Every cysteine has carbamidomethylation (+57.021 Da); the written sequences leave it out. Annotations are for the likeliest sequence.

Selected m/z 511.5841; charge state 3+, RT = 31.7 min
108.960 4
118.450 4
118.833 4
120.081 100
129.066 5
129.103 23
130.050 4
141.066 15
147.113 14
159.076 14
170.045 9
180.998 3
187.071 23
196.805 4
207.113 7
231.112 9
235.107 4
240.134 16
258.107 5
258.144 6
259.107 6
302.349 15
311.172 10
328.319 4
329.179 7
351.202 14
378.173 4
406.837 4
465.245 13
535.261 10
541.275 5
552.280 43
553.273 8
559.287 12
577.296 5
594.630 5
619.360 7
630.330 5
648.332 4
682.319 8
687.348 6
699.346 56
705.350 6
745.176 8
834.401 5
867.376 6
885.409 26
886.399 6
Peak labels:
147.113,y1
351.202,y3
465.245,y4
552.280,y5
699.346,y6
885.409,y8
258.144,b2
577.296,b5
648.332,b6
705.350,b7
834.401,b8
129.103,y1-H2O
682.319,y6-NH3
240.134,b2-H2O
559.287,b5-H2O
630.330,b6-H2O
687.348,b7-H2O
129.066,int. AG
159.076,int. GE-CO
187.071,int. GE
207.113,int. FS-CO
235.107,int. FS
258.107,int. AGE
120.081,imm. F
Top hit: EKFTAAGEFSNGFK, probability 99%
Monoisotopic mass: 1531.7307 Da; Precursor error: -0.2 ppm; Intensity explained: 72%; Precursor neutral mass: 1531.730 Da

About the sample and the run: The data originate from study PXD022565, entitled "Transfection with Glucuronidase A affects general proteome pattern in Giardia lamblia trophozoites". Source species: Giardia duodenalis assemblage B. Enzyme: trypsin. MS/MS on Q Exactive HF, fragmentation by HCD.